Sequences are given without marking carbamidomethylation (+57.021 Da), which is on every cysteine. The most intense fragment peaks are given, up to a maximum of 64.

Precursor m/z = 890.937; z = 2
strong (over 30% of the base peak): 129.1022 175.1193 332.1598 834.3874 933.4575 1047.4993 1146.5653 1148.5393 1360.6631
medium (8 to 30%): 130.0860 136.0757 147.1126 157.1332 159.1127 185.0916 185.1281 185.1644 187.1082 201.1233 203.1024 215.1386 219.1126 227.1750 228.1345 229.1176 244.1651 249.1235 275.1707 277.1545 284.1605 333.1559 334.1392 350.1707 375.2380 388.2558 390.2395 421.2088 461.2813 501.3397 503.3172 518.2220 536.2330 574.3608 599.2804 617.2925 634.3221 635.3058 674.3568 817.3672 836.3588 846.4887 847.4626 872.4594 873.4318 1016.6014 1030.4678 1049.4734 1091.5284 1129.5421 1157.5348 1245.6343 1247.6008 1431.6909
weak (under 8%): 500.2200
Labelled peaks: 175.1193 [y1], 185.0916 [b2-H2O], 201.1233 [internal-SI], 203.1024 [b2], 219.1126 [internal-FA], 249.1235 [internal-TF], 332.1598 [b3-H2O], 334.1392 [internal-FAN(deam)], 350.1707 [b3], 375.2380 [y3], 421.2088 [b4], 518.2220 [b5-H2O], 536.2330 [b5], 617.2925 [b6-H2O], 635.3058 [b6], 674.3568 [y6], 817.3672 [y7-NH3], 834.3874 [y7], 933.4575 [y8], 1030.4678 [y9-NH3], 1047.4993 [y9], 1129.5421 [y10-NH3], 1146.5653 [y10], 1245.6343 [y11], 1360.6631 [y12], 1431.6909 [y13]
Interpretation: TTFAN(deam)VVNVCGNQSIR
Probability: 0.99
Elemental formula: C74H121N23O26S | Monoisotopic mass: 1779.8574 Da | Share of listed intensity explained: 55% | Precursor neutral mass: 1779.859 Da | Order not fixed by the main ion series: G11-Q13, S14-I15

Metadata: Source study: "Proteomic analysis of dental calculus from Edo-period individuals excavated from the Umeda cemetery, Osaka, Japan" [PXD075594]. The sample was sourced from Homo sapiens. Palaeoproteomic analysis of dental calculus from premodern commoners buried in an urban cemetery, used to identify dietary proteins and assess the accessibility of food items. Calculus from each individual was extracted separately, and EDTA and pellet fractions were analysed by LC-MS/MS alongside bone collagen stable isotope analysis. The digestion used trypsin. The measurements used Q Exactive Plus as the mass spectrometer and HCD for fragmentation.